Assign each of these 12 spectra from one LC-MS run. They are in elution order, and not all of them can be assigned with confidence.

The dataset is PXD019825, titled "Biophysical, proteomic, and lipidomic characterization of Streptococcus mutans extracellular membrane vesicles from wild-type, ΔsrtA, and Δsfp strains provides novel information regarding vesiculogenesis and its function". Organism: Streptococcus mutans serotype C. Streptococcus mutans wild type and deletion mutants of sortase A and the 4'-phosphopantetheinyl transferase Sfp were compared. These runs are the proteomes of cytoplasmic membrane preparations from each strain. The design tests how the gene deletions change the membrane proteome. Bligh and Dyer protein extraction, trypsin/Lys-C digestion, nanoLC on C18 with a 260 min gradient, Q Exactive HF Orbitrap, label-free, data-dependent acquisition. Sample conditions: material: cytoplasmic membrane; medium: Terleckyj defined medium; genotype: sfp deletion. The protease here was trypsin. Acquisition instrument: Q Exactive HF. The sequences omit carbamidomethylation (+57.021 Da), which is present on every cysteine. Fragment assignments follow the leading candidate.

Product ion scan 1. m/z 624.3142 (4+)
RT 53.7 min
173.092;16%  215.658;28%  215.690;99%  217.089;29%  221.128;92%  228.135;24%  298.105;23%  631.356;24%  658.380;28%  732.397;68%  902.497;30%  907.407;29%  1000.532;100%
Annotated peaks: 631.356 = y5, 732.397 = y6 +T, 902.497 = y8 +GL, 298.105 = b3-H2O, 173.092 = a2
Top hit: EADITTPKN(+0.98)TIDEYGLTEQARK (0.35) / EADITTPKNTIDEYGLTEQARK via the M+1 peak (0.25)
The extra dalton could be deamidation or an isotope peak.

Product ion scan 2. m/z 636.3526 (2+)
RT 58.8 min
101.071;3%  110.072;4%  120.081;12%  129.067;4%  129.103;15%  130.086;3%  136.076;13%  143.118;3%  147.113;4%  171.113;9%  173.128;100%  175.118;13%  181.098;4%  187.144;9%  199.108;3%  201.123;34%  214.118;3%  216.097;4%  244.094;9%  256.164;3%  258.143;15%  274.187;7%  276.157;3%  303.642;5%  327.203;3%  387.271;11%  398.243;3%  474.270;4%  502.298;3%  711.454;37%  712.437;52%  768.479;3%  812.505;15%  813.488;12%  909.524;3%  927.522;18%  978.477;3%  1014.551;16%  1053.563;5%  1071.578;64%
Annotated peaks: 175.118 = y1 +R, 274.187 = y2 +V, 387.271 = y3 +I, 502.298 = y4 +N(+0.98), 712.437 = y6 +PI, 813.488 = y7 +T, 927.522 = y8 +N, 1014.551 = y9 +S, 1071.578 = y10 +G, 201.123 = b2 +SL, 258.143 = b3 +G, 398.243 = y7-H2O²⁺, 909.524 = y8-H2O, 1053.563 = y10-H2O, 173.128 = a2, 143.118 = internal LG-CO, 171.113 = internal LG, 181.098 = internal TP-H2O, 199.108 = internal TP, 216.097 = internal NT
Top hit: SLGSNTPIN(+0.98)IVR (0.85) / SLGSN(+0.98)TPINIVR (0.15)
These differ only in where the modification sits.
Mass error: +2.0 ppm; Protein's organism: Streptococcus mutans

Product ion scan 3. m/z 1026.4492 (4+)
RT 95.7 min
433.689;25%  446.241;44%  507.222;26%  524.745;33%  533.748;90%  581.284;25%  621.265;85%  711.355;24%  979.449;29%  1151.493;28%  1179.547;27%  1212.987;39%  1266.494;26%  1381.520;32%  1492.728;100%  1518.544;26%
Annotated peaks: 507.222 = y4, 621.265 = y5 +N, 1151.493 = y10, 1266.494 = y11 +D, 1381.520 = y12 +D, 1212.987 = y21²⁺, 433.689 = b8²⁺, 979.449 = b9 +L, 533.748 = b10²⁺ +S, 711.355 = b13²⁺ +ILE, 1492.728 = b14 +A, 524.745 = b10-H2O²⁺, 581.284 = b11-H2O²⁺
Top hit: NDKAANDHLSILEAWSDN(+0.98)DTPYLHDDGDNMINMDNK (0.45) / NDKAANDHLSILEAWSDNDTPYLHDDGDNMINMDNK via the M+1 peak (0.45)
The extra dalton could be deamidation or an isotope peak.
Protein's organism: Streptococcus mutans

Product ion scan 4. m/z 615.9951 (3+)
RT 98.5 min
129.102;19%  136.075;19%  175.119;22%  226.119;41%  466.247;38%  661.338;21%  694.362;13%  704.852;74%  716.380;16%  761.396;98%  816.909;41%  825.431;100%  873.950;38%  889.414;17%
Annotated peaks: 175.119 = y1 +R, 661.338 = y11²⁺, 704.852 = y12²⁺ +S, 761.396 = y13²⁺ +L, 825.431 = y14²⁺ +Q, 873.950 = y15²⁺ +P, 816.909 = y14-NH3²⁺, 226.119 = internal PQ
Top hit: VPQLSGLENLNLELER, carrying a sodium ion in place of a proton (+21.982 Da) at an undetermined site (0.40)

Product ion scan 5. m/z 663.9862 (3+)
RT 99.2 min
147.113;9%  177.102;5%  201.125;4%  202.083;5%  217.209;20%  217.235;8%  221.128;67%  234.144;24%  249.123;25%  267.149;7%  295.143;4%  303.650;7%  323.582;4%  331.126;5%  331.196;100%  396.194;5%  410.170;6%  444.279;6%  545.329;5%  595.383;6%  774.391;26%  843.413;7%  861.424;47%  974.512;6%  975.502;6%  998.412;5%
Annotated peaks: 147.113 = y1 +K, 234.144 = y2 +S, 331.196 = y3 +P, 444.279 = y4 +L, 545.329 = y5 +T, 774.391 = y7 +NN(+0.98), 861.424 = y8 +S, 974.512 = y9 +L, 249.123 = b2 +TF, 396.194 = b3 +F, 843.413 = y8-H2O, 998.412 = b9-H2O, 221.128 = a2, 201.125 = internal LS, 202.083 = internal SN, 267.149 = internal FF-CO, 295.143 = internal FF, 331.126 = internal NN(+0.98)T, 410.170 = internal FFD
Top hit: TFFFDETGALSNN(+0.98)TLPSK (0.50) / TFFFDETGALSN(+0.98)NTLPSK (0.45)
These differ only in where the modification sits.
Protein's organism: Streptococcus mutans

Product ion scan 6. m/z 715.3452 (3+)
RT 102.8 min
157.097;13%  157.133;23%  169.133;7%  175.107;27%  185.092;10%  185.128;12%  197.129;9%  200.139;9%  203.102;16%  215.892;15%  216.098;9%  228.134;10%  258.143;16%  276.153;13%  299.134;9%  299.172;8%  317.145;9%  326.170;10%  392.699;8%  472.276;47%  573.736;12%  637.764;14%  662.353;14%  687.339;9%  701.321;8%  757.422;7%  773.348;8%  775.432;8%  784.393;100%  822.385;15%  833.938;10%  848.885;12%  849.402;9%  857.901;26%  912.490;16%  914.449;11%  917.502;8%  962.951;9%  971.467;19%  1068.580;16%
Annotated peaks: 276.153 = y2 +EK, 472.276 = y4 +PV, 757.422 = y6 +WV, 701.321 = y11²⁺, 822.385 = y13²⁺ +LE, 857.901 = y14²⁺ +A, 914.449 = y15²⁺ +L, 971.467 = y16²⁺ +N, 203.102 = b2 +TT, 317.145 = b3 +N, 258.143 = y2-H2O, 962.951 = y16-NH3²⁺, 185.092 = b2-H2O, 299.134 = b3-H2O, 175.107 = a2, 157.133 = internal LA-CO, 169.133 = internal VP-CO, 185.128 = internal LA, 197.129 = internal VP, 200.139 = internal NL-CO, 216.098 = internal TN, 228.134 = internal NL, 299.172 = internal NLA, 326.170 = internal PVE
Top hit: TTNLALEYSDQLWVPVEK + a calcium ion in place of two protons (+37.947 Da) (site open) (0.40)

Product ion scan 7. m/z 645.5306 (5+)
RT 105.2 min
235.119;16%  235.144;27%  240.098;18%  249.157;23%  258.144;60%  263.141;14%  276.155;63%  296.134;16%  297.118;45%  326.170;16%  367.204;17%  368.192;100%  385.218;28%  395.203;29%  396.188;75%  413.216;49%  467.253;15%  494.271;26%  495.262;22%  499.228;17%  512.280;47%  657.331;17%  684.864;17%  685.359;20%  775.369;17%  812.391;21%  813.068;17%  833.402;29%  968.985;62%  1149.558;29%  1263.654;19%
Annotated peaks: 276.155 = y2 +EK, 833.402 = y7, 1149.558 = y10 +STK, 968.985 = y17²⁺, 812.391 = y21³⁺, 413.216 = b5, 512.280 = b6 +V, 258.144 = y2-H2O, 240.098 = b3-NH3, 296.134 = b4-H2O, 297.118 = b4-NH3, 395.203 = b5-H2O, 396.188 = b5-NH3, 494.271 = b6-H2O, 495.262 = b6-NH3, 657.331 = b7-H2O, 385.218 = a5, 235.119 = internal HP, 235.144 = internal VY-CO, 263.141 = internal VY, 326.170 = internal PDI, 499.228 = internal DVFH
Top hit: QGAGVVYLDVFHPDIMAFLSTKKENADEK via the M+1 peak (0.90)
Protein's organism: Streptococcus mutans

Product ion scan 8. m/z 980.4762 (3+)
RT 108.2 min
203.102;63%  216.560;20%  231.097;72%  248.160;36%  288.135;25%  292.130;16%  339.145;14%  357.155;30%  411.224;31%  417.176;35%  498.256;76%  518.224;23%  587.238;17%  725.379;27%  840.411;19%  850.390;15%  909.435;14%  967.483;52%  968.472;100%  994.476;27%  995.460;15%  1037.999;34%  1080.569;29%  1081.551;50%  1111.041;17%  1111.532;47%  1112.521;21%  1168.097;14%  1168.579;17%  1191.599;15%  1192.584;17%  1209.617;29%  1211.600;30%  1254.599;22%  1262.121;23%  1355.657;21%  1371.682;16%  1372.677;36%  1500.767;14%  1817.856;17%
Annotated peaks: 248.160 = y2 +TK, 411.224 = y3 +Y, 498.256 = y4 +S, 725.379 = y6 +NI, 840.411 = y7 +N(+0.98), 968.472 = y9 +GA, 1081.551 = y10 +I, 1209.617 = y11 +Q, 1372.677 = y12 +Y, 1500.767 = y13 +K, 1817.856 = y16 +DSD, 909.435 = y16²⁺, 994.476 = y18²⁺ +GL, 1037.999 = y19²⁺ +S, 1111.532 = y20²⁺ +F, 1211.600 = y22²⁺ +SI, 1262.121 = y23²⁺ +T, 231.097 = b2 +TE, 417.176 = b3 +W, 518.224 = b4 +T, 1191.599 = y11-H2O, 1192.584 = y11-NH3, 1355.657 = y12-NH3, 203.102 = a2, 288.135 = internal WT, 292.130 = internal YQ
Top hit: TEWTSIFSGLDSDKYQIGAN(+0.98)NISYTK (0.95)
Mass error: +6.6 ppm

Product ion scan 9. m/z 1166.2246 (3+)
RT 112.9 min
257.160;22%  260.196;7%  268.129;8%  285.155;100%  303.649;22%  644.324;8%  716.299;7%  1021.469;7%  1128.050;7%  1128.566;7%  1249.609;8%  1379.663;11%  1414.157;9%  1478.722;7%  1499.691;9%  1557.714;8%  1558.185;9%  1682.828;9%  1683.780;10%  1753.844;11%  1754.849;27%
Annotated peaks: 260.196 = y2 +LK, 1021.469 = y8, 1379.663 = y11 +TKE, 1478.722 = y12 +V, 1682.828 = y14 +GF, 1753.844 = y15 +A, 285.155 = b3 +NAV, 268.129 = b3-NH3, 257.160 = a3, 1754.849 = y15 M+1
Top hit: NAVVDGDVDNGSVMAGQIAGFVTKEETCEEILK via the M+1 peak (0.25) / NAVVDGDVDN(+0.98)GSVMAGQIAGFVTKEETCEEILK (0.20) / NAVVDGDVDNGSVMAGQ(+0.98)IAGFVTKEETCEEILK (0.10)

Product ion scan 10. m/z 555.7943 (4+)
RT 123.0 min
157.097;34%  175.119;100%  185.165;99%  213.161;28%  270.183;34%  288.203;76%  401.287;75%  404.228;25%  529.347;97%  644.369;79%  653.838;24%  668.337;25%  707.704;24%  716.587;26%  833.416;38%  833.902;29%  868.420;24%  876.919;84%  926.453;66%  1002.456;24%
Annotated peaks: 175.119 = y1 +R, 288.203 = y2 +I, 401.287 = y3 +I, 529.347 = y4 +Q, 644.369 = y5 +D, 833.416 = y15²⁺, 876.919 = y16²⁺ +S, 926.453 = y17²⁺ +V, 157.097 = b2 +VG, 868.420 = y16-NH3²⁺, 185.165 = internal VI-CO, 213.161 = internal VI, 270.183 = internal GVI
Top hit: VGVIVSSGIGGLQELEDQIIR with a calcium ion in place of two protons (+37.947 Da) (unlocalised) (0.40)

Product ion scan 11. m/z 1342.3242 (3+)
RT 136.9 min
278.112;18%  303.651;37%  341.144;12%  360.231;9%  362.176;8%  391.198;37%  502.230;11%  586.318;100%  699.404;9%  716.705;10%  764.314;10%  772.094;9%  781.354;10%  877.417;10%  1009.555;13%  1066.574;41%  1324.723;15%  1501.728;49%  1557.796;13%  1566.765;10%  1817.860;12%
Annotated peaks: 360.231 = y3 +NVK, 586.318 = y5 +PE, 699.404 = y6 +L, 1009.555 = y9 +PVN, 1066.574 = y10 +G, 1557.796 = y15, 1501.728 = y28²⁺, 1817.860 = y34²⁺, 278.112 = b2 +NY, 391.198 = b3 +L, 781.354 = b7, 502.230 = b5-NH3, 764.314 = b7-NH3, 877.417 = b8-NH3, 341.144 = internal PEN
Top hit: NYLGADFLEPAN(+0.98)EEEAREIFSASFGSLGPVNLPENVK (0.85)
Mass error: +3.2 ppm; Protein's organism: Streptococcus mutans

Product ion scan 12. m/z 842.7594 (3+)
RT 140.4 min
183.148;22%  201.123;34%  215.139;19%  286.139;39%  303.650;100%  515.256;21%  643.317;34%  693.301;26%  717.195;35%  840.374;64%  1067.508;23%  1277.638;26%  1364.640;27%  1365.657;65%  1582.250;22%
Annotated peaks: 693.301 = y7, 840.374 = y8 +F, 1067.508 = y10 +NL, 1277.638 = y12 +PI, 286.139 = b3 +GDL
Top hit: GDLVTVAETYISPINLFSGTEN(+0.98)GK (0.50)